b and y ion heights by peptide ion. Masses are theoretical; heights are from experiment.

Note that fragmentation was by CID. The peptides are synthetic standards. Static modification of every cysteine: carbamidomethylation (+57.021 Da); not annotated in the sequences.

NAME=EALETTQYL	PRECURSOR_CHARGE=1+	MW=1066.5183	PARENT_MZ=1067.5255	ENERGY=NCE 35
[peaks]
[314.171, 2] (b3)
[423.224, 5] (y3)
[443.214, 5] (b4)
[524.271, 4] (y4)
[544.261, 6] (b5)
[625.319, 10] (y5)
[645.309, 8] (b6)
[754.362, 5] (y6)
[773.368, 43] (b7)
[867.446, 5] (y7)
[936.431, 100] (b8)

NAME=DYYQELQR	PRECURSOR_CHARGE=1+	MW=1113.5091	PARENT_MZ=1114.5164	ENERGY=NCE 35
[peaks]
[416.262, 4] (y3)
[699.262, 5] (b5)
[812.346, 2] (b6)
[836.426, 3] (y6)
[999.489, 100] (y7)

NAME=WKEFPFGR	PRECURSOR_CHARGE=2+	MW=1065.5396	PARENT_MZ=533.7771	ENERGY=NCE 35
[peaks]
[175.119, 3] (y1)
[315.182, 15] (b2)
[379.209, 1] (y3)
[440.737, 12] (y7++)
[444.224, 17] (b3)
[476.262, 27] (y4)
[591.293, 8] (b4)
[623.330, 36] (y5)
[752.373, 100] (y6)
[880.468, 3] (y7)
[892.435, 2] (b7)

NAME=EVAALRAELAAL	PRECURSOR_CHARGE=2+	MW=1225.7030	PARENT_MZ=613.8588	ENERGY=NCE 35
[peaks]
[203.139, 7] (y2)
[229.118, 2] (b2)
[274.176, 4] (y3)
[371.193, 1] (b4)
[387.260, 5] (y4)
[477.274, 4] (b9++)
[484.277, 4] (b5)
[499.803, 6] (y10++)
[512.793, 47] (b10++)
[516.303, 2] (y5)
[548.311, 100] (b11++)
[549.338, 3] (y11++)
[587.340, 3] (y6)
[640.378, 3] (b6)
[711.415, 3] (b7)
[743.441, 5] (y7)
[840.457, 12] (b8)
[856.525, 4] (y8)
[927.562, 2] (y9)
[953.541, 15] (b9)
[998.599, 6] (y10)
[1024.579, 20] (b10)
[1095.616, 5] (b11)

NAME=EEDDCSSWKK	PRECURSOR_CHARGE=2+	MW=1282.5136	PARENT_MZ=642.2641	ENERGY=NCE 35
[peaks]
[259.092, 17] (b2)
[275.208, 17] (y2)
[374.119, 2] (b3)
[398.195, 88] (y6++)
[455.708, 48] (y7++)
[461.287, 26] (y3)
[489.146, 21] (b4)
[513.221, 86] (y8++)
[548.319, 29] (y4)
[569.211, 43] (b9++)
[577.743, 90] (y9++)
[635.351, 50] (y5)
[795.382, 100] (y6)
[823.241, 5] (b7)
[910.409, 40] (y7)
[1009.320, 24] (b8)
[1025.436, 48] (y8)
[1137.415, 29] (b9)
[1154.478, 36] (y9)